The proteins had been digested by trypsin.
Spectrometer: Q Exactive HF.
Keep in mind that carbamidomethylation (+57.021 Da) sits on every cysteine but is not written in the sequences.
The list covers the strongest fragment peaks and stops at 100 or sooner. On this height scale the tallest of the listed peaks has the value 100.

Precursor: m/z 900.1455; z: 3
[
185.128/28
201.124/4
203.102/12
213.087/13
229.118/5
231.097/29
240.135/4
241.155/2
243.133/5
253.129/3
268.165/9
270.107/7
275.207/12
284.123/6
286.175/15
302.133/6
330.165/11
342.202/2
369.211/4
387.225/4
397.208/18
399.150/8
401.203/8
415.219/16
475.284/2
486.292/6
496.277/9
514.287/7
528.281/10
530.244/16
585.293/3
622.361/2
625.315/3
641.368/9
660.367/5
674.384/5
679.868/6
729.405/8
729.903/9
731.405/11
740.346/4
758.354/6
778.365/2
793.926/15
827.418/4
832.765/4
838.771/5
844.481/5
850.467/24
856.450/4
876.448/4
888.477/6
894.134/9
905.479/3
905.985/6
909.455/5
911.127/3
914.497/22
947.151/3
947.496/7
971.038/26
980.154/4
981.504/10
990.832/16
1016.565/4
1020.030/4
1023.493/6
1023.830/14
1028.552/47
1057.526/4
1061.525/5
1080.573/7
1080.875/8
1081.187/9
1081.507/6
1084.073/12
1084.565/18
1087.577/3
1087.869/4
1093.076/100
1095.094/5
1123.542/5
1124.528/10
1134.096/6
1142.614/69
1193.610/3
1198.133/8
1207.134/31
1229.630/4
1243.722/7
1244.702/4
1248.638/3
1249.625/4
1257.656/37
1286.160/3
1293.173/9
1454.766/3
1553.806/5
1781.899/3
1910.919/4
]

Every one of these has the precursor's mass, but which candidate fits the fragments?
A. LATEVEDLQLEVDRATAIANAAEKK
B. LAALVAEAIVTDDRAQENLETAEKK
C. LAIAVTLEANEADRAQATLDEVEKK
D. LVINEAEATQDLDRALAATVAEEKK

A (LATEVEDLQLEVDRATAIANAAEKK).

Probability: 99%
Fragment annotation: 275.207 y2, 475.284 y4, 660.367 y6, 731.405 y7, 844.481 y8, 1016.565 y10, 1243.722 y12, 622.361 y12++, 679.868 y13++, 729.405 y14++, 793.926 y15++, 850.467 y16++, 914.497 y17++, 971.038 y18++, 1028.552 y19++, 1093.076 y20++, 1142.614 y21++, 1207.134 y22++, 1257.656 y23++, 838.771 y23+++, 1293.173 y24++, 185.128 b2, 286.175 b3, 415.219 b4, 514.287 b5, 758.354 b7, 1020.030 b19++, 387.225 y3-NH3, 905.479 y17-H2O++, 905.985 y17-NH3++, 1084.073 y20-H2O++, 1084.565 y20-NH3++, 1134.096 y21-NH3++, 1198.133 y22-H2O++, 1248.638 y23-H2O++, 268.165 b3-H2O, 397.208 b4-H2O, 496.277 b5-H2O, 625.315 b6-H2O, 740.346 b7-H2O, 486.292 a5, 894.134 precursor-H2O+++, 201.124 int(EV-CO), 203.102 int(TE-CO), 213.087 int(TE-H2O), 229.118 int(EV), 231.097 int(TE), 243.133 int(LE), 284.123 int(ATE-H2O), 302.133 int(ATE), 330.165 int(TEV), 342.202 int(LEV), 401.203 int(ATEV), 729.903 y14++ isotope